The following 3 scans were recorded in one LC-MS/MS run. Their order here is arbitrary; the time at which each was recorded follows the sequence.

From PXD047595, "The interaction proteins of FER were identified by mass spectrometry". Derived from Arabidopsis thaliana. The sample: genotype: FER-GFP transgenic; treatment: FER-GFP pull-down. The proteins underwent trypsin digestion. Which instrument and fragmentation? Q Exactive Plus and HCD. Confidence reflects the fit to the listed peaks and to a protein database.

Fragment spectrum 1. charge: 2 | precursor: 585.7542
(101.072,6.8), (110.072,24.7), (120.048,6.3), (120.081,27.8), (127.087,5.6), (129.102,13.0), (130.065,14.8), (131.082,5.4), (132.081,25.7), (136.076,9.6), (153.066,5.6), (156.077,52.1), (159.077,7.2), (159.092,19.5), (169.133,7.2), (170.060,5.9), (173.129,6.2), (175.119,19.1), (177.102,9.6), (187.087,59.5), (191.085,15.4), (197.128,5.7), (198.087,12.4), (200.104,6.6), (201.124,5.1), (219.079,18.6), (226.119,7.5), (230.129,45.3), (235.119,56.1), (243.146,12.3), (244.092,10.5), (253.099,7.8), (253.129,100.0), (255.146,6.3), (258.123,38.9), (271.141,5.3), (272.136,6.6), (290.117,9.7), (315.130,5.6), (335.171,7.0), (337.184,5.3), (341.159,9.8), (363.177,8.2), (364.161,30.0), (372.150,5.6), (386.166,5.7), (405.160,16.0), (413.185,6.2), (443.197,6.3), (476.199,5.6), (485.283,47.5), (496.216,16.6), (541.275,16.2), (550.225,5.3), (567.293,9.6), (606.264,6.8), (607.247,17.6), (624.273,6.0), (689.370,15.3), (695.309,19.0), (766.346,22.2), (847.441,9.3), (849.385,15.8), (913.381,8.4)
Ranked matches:
#1 AWM[+15.9949]AAQDQPH [99%]
What each peak is:
(101.072,6.8) <immonium Q>, (110.072,24.7) <immonium H>, (120.048,6.3) <unknown>, (120.081,27.8) <unknown>, (127.087,5.6) <unknown>, (129.102,13.0) <unknown>, (130.065,14.8) <unknown>, (131.082,5.4) <unknown>, (132.081,25.7) <unknown>, (136.076,9.6) <unknown>, (153.066,5.6) <unknown>, (156.077,52.1) <y1>, (159.077,7.2) <unknown>, (159.092,19.5) <immonium W>, (169.133,7.2) <unknown>, (170.060,5.9) <unknown>, (173.129,6.2) <unknown>, (175.119,19.1) <unknown>, (177.102,9.6) <unknown>, (187.087,59.5) <unknown>, (191.085,15.4) <M[+15.9949]A-CO internal>, (197.128,5.7) <unknown>, (198.087,12.4) <unknown>, (200.104,6.6) <AQ internal>, (201.124,5.1) <unknown>, (219.079,18.6) <M[+15.9949]A internal>, (226.119,7.5) <QP internal>, (230.129,45.3) <a2>, (235.119,56.1) <y2-H2O>, (243.146,12.3) <unknown>, (244.092,10.5) <QD internal>, (253.099,7.8) <unknown>, (253.129,100.0) <y2>, (255.146,6.3) <unknown>, (258.123,38.9) <b2>, (271.141,5.3) <AAQ internal>, (272.136,6.6) <unknown>, (290.117,9.7) <M[+15.9949]AA internal>, (315.130,5.6) <AQD internal>, (335.171,7.0) <unknown>, (337.184,5.3) <unknown>, (341.159,9.8) <b3-CH4SO>, (363.177,8.2) <y3-H2O>, (364.161,30.0) <y3-NH3>, (372.150,5.6) <QDQ internal>, (386.166,5.7) <AAQD internal>, (405.160,16.0) <b3>, (413.185,6.2) <unknown>, (443.197,6.3) <unknown>, (476.199,5.6) <b4>, (485.283,47.5) <unknown>, (496.216,16.6) <y4>, (541.275,16.2) <unknown>, (550.225,5.3) <unknown>, (567.293,9.6) <unknown>, (606.264,6.8) <y5-H2O>, (607.247,17.6) <y5-NH3>, (624.273,6.0) <y5>, (689.370,15.3) <unknown>, (695.309,19.0) <y6>, (766.346,22.2) <y7>, (847.441,9.3) <unknown>, (849.385,15.8) <y8-CH4SO>, (913.381,8.4) <y8>
Elution time: 40.1 minutes

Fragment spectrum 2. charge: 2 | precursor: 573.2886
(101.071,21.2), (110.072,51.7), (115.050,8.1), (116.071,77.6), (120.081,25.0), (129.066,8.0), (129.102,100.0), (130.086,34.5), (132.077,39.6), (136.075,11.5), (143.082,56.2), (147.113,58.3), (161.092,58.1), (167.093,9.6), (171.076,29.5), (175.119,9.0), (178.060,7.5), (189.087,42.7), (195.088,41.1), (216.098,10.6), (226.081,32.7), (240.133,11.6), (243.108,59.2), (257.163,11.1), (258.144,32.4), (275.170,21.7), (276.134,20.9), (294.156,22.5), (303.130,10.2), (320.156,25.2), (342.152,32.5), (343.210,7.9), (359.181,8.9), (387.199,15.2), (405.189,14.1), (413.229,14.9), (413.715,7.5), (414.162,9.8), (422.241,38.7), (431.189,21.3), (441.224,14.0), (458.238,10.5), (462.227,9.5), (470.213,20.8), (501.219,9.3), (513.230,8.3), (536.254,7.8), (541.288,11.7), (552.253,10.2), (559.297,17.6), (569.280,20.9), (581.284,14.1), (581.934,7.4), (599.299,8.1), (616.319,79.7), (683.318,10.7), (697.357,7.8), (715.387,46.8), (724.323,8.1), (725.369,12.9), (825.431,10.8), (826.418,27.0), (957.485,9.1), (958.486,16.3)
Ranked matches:
#1 STNQVGHFQK [99%]
What each peak is:
(101.071,21.2) <immonium Q>, (110.072,51.7) <immonium H>, (115.050,8.1) <unknown>, (116.071,77.6) <unknown>, (120.081,25.0) <immonium F>, (129.066,8.0) <unknown>, (129.102,100.0) <y1-H2O>, (130.086,34.5) <y1-NH3>, (132.077,39.6) <unknown>, (136.075,11.5) <unknown>, (143.082,56.2) <unknown>, (147.113,58.3) <y1>, (161.092,58.1) <a2>, (167.093,9.6) <GH-CO internal>, (171.076,29.5) <b2-H2O>, (175.119,9.0) <unknown>, (178.060,7.5) <unknown>, (189.087,42.7) <b2>, (195.088,41.1) <GH internal>, (216.098,10.6) <TN internal>, (226.081,32.7) <unknown>, (240.133,11.6) <unknown>, (243.108,59.2) <NQ internal>, (257.163,11.1) <y2-H2O>, (258.144,32.4) <y2-NH3>, (275.170,21.7) <y2>, (276.134,20.9) <FQ internal>, (294.156,22.5) <VGH internal>, (303.130,10.2) <b3>, (320.156,25.2) <unknown>, (342.152,32.5) <unknown>, (343.210,7.9) <unknown>, (359.181,8.9) <unknown>, (387.199,15.2) <unknown>, (405.189,14.1) <unknown>, (413.229,14.9) <unknown>, (413.715,7.5) <y7-NH3 2+>, (414.162,9.8) <b4-NH3>, (422.241,38.7) <y3>, (431.189,21.3) <b4>, (441.224,14.0) <VGHF internal>, (458.238,10.5) <unknown>, (462.227,9.5) <unknown>, (470.213,20.8) <GHFQ internal>, (501.219,9.3) <unknown>, (513.230,8.3) <b5-NH3>, (536.254,7.8) <unknown>, (541.288,11.7) <y4-H2O>, (552.253,10.2) <unknown>, (559.297,17.6) <y4>, (569.280,20.9) <unknown>, (581.284,14.1) <unknown>, (581.934,7.4) <unknown>, (599.299,8.1) <y5-NH3>, (616.319,79.7) <y5>, (683.318,10.7) <unknown>, (697.357,7.8) <unknown>, (715.387,46.8) <y6>, (724.323,8.1) <unknown>, (725.369,12.9) <unknown>, (825.431,10.8) <unknown>, (826.418,27.0) <y7-NH3>, (957.485,9.1) <y8>, (958.486,16.3) <unknown>
Elution time: 29.4 minutes

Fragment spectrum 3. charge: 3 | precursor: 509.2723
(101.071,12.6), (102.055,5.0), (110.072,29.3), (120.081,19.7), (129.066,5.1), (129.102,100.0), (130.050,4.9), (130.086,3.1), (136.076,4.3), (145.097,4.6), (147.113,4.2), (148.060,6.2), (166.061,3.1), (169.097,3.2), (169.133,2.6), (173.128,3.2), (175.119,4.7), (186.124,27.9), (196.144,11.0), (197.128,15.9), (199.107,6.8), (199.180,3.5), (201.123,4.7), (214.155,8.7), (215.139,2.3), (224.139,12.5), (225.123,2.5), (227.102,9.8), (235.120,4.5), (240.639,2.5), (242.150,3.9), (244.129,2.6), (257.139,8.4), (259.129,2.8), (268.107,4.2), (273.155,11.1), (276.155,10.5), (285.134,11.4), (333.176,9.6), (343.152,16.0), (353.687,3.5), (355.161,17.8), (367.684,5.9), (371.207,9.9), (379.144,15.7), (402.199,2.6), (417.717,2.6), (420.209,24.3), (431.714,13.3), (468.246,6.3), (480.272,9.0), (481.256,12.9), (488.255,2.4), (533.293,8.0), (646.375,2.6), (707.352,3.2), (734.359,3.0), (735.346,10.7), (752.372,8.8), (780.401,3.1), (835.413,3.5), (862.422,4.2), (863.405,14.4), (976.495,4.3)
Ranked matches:
#1 QLFHPEQLISGKE [99%]
What each peak is:
(101.071,12.6) <a1>, (102.055,5.0) <immonium E>, (110.072,29.3) <immonium H>, (120.081,19.7) <immonium F>, (129.066,5.1) <unknown>, (129.102,100.0) <unknown>, (130.050,4.9) <y1-H2O>, (130.086,3.1) <unknown>, (136.076,4.3) <unknown>, (145.097,4.6) <unknown>, (147.113,4.2) <unknown>, (148.060,6.2) <y1>, (166.061,3.1) <unknown>, (169.097,3.2) <unknown>, (169.133,2.6) <unknown>, (173.128,3.2) <unknown>, (175.119,4.7) <unknown>, (186.124,27.9) <unknown>, (196.144,11.0) <unknown>, (197.128,15.9) <unknown>, (199.107,6.8) <unknown>, (199.180,3.5) <unknown>, (201.123,4.7) <unknown>, (214.155,8.7) <a2>, (215.139,2.3) <unknown>, (224.139,12.5) <b2-H2O>, (225.123,2.5) <b2-NH3>, (227.102,9.8) <unknown>, (235.120,4.5) <unknown>, (240.639,2.5) <unknown>, (242.150,3.9) <b2>, (244.129,2.6) <unknown>, (257.139,8.4) <unknown>, (259.129,2.8) <y2-NH3>, (268.107,4.2) <unknown>, (273.155,11.1) <SGK internal>, (276.155,10.5) <y2>, (285.134,11.4) <unknown>, (333.176,9.6) <y3>, (343.152,16.0) <unknown>, (353.687,3.5) <unknown>, (355.161,17.8) <PEQ internal>, (367.684,5.9) <b6-H2O 2+>, (371.207,9.9) <b3-H2O>, (379.144,15.7) <unknown>, (402.199,2.6) <y4-H2O>, (417.717,2.6) <unknown>, (420.209,24.3) <y4>, (431.714,13.3) <b7-H2O 2+>, (468.246,6.3) <PEQL internal>, (480.272,9.0) <unknown>, (481.256,12.9) <unknown>, (488.255,2.4) <b8-H2O 2+>, (533.293,8.0) <y5>, (646.375,2.6) <y6>, (707.352,3.2) <unknown>, (734.359,3.0) <b6-H2O>, (735.346,10.7) <b6-NH3>, (752.372,8.8) <b6>, (780.401,3.1) <unknown>, (835.413,3.5) <unknown>, (862.422,4.2) <b7-H2O>, (863.405,14.4) <b7-NH3>, (976.495,4.3) <b8-NH3>
Elution time: 72.0 minutes